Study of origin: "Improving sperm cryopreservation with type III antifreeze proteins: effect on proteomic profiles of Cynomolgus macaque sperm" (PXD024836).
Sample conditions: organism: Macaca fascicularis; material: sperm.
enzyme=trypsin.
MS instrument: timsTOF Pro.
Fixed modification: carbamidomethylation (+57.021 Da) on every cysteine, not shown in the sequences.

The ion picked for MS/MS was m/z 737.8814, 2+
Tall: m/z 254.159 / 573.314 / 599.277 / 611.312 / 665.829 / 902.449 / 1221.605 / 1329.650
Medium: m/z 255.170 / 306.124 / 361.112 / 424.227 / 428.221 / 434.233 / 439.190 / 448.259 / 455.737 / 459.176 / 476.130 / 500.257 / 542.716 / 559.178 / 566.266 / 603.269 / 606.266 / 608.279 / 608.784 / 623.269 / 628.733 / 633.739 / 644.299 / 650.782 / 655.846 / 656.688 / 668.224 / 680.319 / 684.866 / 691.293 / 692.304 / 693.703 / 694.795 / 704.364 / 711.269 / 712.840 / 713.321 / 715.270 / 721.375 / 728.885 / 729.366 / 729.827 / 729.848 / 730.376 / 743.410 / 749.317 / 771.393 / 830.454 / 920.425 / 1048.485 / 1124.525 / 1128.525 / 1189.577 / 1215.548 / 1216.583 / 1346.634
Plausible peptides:
1. PRPPPPEMPESLK: toss-up, 60%
Precursor neutral mass: 1473.748 Da
Assigned peaks:
573.314: y5
704.364: y6
1221.605: y11
611.312: y11++
254.159: b2
448.259: b4
771.393: b7
902.449: b8
500.257: b9++
1128.525: b10
608.279: b11++
599.277: b11-H2O++
743.410: a7
728.885: precursor-H2O++
729.366: precursor-NH3++